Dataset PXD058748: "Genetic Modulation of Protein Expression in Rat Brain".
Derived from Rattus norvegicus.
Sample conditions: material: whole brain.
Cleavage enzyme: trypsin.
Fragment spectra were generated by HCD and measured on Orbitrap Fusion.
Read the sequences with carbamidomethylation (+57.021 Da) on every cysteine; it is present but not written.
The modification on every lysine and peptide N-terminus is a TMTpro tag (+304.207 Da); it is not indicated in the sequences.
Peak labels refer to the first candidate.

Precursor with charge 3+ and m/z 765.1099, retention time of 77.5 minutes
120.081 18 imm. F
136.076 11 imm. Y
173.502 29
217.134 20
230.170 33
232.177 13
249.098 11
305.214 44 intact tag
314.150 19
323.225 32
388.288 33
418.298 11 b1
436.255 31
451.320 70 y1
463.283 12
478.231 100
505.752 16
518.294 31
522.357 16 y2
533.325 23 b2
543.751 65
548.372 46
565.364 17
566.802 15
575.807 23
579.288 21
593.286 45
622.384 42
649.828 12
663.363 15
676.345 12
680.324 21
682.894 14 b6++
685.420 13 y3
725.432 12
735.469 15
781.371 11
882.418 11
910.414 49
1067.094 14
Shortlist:
- LDHKFDLMYAK (confidence 99%)
Modified residues: only the fixed ones | Error: -1.9 ppm | Bonds covered: 6 of 10 | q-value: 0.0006 | Observed mass: 2292.308 Da